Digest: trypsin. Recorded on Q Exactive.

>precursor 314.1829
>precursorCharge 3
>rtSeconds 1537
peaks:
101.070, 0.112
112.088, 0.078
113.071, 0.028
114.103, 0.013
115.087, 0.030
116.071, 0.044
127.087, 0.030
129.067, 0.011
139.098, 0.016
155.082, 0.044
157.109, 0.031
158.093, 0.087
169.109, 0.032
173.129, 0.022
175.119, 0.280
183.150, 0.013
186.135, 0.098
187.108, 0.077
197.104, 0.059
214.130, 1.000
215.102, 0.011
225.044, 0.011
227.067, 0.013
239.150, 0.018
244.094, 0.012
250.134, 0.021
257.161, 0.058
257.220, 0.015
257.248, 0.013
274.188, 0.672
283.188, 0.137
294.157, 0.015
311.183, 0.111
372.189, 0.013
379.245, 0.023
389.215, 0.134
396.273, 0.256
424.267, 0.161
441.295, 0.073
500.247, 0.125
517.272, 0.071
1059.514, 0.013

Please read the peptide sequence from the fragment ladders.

The uncharged mass of the precursor at m/z 314.1829 (3+) is 939.527 Da.

Beginning at water plus a proton (19.018), read the y ions from the C-terminus:
y1 175.119: +156.101 = R
y2 274.188: +99.069 = V
y3 389.215: +115.027 = D
y4 517.272: +128.057 = Q
Difference between MH+ and the last y ion: 423.26 = an unresolved gap

b ladder from the N-terminus, baseline proton = 1.007:
b2 214.130: +213.123 = a gap, perhaps G + R, or N + V
b3 311.183: +97.053 = P
b4 424.267: +113.084 = L/I

These singly charged ions give only part of the sequence: <213.123>PLQDVR. Any L could be I.

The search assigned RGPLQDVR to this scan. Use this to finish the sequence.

- RG: calculated 213.123, observed 213.123
The whole peptide comes to 939.525 Da, against 939.527 measured.

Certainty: 99%
Annotation: 214.130 (b2), 274.188 (y2), 175.119 (y1), 396.273 (a4), 424.267 (b4), 283.188 (a3), 389.215 (y3), 500.247 (y4-NH3), 101.070 (Q immonium), 311.183 (b3), 186.135 (a2), 158.093 (y1-NH3), 112.088 (R-NH3 immonium), 187.108 (internal DV-CO), 517.272 (y4), 197.104 (b2-NH3), 257.161 (y2-NH3), 155.082 (internal GP), 157.109 (y1-H2O), 127.087 (internal GP-CO), 250.134 (y4-H2O²⁺), 294.157 (b3-NH3), 372.189 (y3-NH3), 244.094 (internal QD), 215.102 (internal DV)